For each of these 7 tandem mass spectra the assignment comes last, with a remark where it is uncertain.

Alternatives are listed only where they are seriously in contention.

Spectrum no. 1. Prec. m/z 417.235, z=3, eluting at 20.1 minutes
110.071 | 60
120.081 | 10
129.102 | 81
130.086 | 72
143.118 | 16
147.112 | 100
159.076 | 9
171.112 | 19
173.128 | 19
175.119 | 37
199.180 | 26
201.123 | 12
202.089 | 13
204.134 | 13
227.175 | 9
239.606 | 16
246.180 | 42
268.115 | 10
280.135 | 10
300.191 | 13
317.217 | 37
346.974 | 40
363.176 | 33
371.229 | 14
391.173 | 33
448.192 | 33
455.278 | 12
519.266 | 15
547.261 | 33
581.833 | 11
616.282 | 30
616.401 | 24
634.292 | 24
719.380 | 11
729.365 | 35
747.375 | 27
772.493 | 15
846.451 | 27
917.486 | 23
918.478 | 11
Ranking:
1. SQ[Ammonia-loss]AAHGVSIVAVK - 0.70
Fragment ions:
m/z 147.112: y1 +K
m/z 246.180: y2 +V
m/z 317.217: y3 +A
m/z 616.401: y6 +SIV
m/z 772.493: y8 +GV
m/z 455.278: y9²⁺ +H
m/z 581.833: y12²⁺ +Q[Ammonia-loss]AA
m/z 239.606: b5²⁺
m/z 268.115: b6²⁺ +G
m/z 634.292: b7 +V
m/z 129.102: y1-H2O
m/z 130.086: y1-NH3
m/z 300.191: y3-NH3
m/z 616.282: b7-H2O
m/z 143.118: int VA-CO
m/z 171.112: int VA
m/z 173.128: int SI-CO
m/z 201.123: int SI
m/z 371.229: int SIVA
m/z 391.173: int Q[Ammonia-loss]AAH
m/z 110.071: imm H

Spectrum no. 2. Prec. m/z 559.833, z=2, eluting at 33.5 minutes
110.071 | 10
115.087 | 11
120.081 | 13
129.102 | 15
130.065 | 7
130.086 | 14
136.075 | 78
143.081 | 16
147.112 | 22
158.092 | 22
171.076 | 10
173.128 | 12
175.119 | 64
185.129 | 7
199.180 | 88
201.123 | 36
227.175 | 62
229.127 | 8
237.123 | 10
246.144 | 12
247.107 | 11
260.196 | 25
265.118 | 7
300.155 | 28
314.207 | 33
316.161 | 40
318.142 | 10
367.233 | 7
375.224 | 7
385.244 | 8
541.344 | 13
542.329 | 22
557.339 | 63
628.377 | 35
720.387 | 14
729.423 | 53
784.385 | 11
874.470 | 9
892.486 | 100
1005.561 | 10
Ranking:
1. ILYTAPTAIR - 0.99
Fragment ions:
m/z 175.119: y1 +R
m/z 557.339: y5
m/z 628.377: y6 +A
m/z 729.423: y7 +T
m/z 892.486: y8 +Y
m/z 227.175: b2 +IL
m/z 158.092: y1-NH3
m/z 874.470: y8-H2O
m/z 199.180: a2
m/z 185.129: int AI
m/z 237.123: int YT-CO
m/z 247.107: int YT-H2O
m/z 265.118: int YT
m/z 136.075: imm Y

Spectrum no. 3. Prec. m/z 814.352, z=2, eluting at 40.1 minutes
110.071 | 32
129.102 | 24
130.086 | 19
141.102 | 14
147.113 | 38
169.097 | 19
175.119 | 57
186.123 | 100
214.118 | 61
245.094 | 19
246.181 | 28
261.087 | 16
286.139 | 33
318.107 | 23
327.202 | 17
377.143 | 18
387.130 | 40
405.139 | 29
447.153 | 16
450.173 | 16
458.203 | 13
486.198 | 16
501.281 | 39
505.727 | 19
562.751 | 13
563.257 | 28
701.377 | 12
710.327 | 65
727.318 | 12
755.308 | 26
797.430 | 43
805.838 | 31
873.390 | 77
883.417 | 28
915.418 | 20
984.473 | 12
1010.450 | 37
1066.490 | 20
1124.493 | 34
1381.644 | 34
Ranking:
1. YN[Ammonia-loss]GSVNHYFLC[Carbamidomethyl]DR - 0.70
Fragment ions:
m/z 175.119: y1 +R
m/z 450.173: y3 +C[Carbamidomethyl]D
m/z 563.257: y4 +L
m/z 710.327: y5 +F
m/z 873.390: y6 +Y
m/z 1010.450: y7 +H
m/z 505.727: y7²⁺
m/z 1124.493: y8 +N
m/z 562.751: y8²⁺
m/z 261.087: b2 +YN[Ammonia-loss]
m/z 318.107: b3 +G
m/z 405.139: b4 +S
m/z 755.308: b7 +VNH
m/z 387.130: b4-H2O
m/z 486.198: b5-H2O
m/z 377.143: a4
m/z 727.318: a7
m/z 805.838: precursor-NH3²⁺
m/z 186.123: int VN-CO
m/z 214.118: int VN
m/z 110.071: imm H

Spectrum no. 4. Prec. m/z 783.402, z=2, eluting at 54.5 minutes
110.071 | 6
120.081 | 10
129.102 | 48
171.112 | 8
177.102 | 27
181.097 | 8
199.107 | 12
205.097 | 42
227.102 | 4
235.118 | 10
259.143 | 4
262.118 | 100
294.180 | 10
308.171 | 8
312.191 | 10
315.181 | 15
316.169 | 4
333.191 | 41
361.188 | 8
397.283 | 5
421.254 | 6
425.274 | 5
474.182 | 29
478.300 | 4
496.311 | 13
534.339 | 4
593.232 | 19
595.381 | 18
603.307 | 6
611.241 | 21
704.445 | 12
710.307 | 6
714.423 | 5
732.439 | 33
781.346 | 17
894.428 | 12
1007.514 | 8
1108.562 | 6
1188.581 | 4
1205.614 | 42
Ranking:
1. GFGVPTLIAVHPEND - 0.99
Fragment ions:
m/z 474.182: y4
m/z 611.241: y5 +H
m/z 710.307: y6 +V
m/z 781.346: y7 +A
m/z 894.428: y8 +I
m/z 1007.514: y9 +L
m/z 1108.562: y10 +T
m/z 1205.614: y11 +P
m/z 603.307: y11²⁺
m/z 205.097: b2 +GF
m/z 262.118: b3 +G
m/z 361.188: b4 +V
m/z 593.232: y5-H2O
m/z 1188.581: y11-NH3
m/z 177.102: a2
m/z 333.191: a4
m/z 171.112: int AV
m/z 181.097: int PT-H2O
m/z 199.107: int PT
m/z 227.102: int PE
m/z 235.118: int HP
m/z 294.180: int PTL-H2O
m/z 308.171: int AVH
m/z 312.191: int PTL
m/z 397.283: int LIAV
m/z 421.254: int IAVH
m/z 425.274: int PTLI
m/z 496.311: int PTLIA
m/z 595.381: int PTLIAV
m/z 110.071: imm H
m/z 120.081: imm F

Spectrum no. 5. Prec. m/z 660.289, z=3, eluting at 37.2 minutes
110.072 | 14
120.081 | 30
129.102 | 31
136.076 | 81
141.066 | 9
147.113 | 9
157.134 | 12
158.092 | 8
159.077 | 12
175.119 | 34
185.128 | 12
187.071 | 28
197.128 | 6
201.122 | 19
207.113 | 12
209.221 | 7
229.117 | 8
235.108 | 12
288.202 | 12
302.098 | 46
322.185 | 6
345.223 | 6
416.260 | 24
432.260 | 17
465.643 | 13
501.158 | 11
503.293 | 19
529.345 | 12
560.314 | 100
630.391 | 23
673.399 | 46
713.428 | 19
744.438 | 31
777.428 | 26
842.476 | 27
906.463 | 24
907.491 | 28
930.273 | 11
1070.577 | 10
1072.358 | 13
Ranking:
1. FKNDDEQAAYALGASLGR plus an iron(III) ion in place of three protons (+52.911 Da), site not determined - 0.90
Fragment ions:
m/z 175.119: y1 +R
m/z 345.223: y3 +LG
m/z 432.260: y4 +S
m/z 503.293: y5 +A
m/z 560.314: y6 +G
m/z 673.399: y7 +L
m/z 744.438: y8 +A
m/z 907.491: y9 +Y
m/z 930.273: b7
m/z 465.643: b7²⁺
m/z 501.158: b8²⁺ +A
m/z 1072.358: b9 +A
m/z 158.092: y1-NH3
m/z 141.066: int AS-H2O
m/z 157.134: int AL-CO
m/z 159.077: int AS
m/z 185.128: int AL
m/z 201.122: int SL
m/z 207.113: int AY-CO
m/z 235.108: int AY
m/z 120.081: imm F
m/z 136.076: imm Y

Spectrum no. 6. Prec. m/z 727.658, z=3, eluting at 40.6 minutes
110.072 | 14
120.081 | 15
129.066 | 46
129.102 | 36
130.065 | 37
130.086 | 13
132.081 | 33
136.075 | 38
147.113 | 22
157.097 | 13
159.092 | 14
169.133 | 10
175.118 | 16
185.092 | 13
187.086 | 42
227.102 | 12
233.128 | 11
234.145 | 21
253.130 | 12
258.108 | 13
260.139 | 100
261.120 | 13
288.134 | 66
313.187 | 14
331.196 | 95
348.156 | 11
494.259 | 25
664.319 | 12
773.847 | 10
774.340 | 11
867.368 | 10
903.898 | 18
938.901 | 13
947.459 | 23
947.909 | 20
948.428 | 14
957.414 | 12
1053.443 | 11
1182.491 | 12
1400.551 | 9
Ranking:
1. TWSPYLNHEWDEEYPSK - 0.99
Fragment ions:
m/z 147.113: y1 +K
m/z 234.145: y2 +S
m/z 331.196: y3 +P
m/z 494.259: y4 +Y
m/z 867.368: y7 +DEE
m/z 1053.443: y8 +W
m/z 1182.491: y9 +E
m/z 773.847: y12²⁺ +LNH
m/z 903.898: y14²⁺ +PY
m/z 288.134: b2 +TW
m/z 129.102: y1-H2O
m/z 130.086: y1-NH3
m/z 313.187: y3-H2O
m/z 157.097: y3-H2O²⁺
m/z 938.901: y15-NH3²⁺
m/z 260.139: a2
m/z 185.092: int SP
m/z 233.128: int PY-CO
m/z 261.120: int PY
m/z 348.156: int SPY
m/z 110.072: imm H
m/z 136.075: imm Y
m/z 159.092: imm W

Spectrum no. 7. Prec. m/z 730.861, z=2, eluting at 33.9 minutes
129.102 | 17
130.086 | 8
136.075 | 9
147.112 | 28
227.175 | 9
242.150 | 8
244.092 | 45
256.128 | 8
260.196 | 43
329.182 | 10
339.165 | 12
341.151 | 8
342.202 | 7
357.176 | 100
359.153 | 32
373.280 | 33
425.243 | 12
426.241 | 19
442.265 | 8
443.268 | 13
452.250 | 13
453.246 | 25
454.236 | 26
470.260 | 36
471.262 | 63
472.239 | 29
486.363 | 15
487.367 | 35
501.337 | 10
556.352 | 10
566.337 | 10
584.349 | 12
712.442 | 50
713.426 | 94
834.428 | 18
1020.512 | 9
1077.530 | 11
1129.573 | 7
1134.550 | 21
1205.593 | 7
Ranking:
1. TGPAGGWGSLEATTR - 0.90
Fragment ions:
m/z 834.428: y8
m/z 1020.512: y9 +W
m/z 1077.530: y10 +G
m/z 1134.550: y11 +G
m/z 1205.593: y12 +A
m/z 256.128: b3 +TGP

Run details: Proteins were cut into peptides with trypsin. Data were collected with HCD fragmentation on Q Exactive.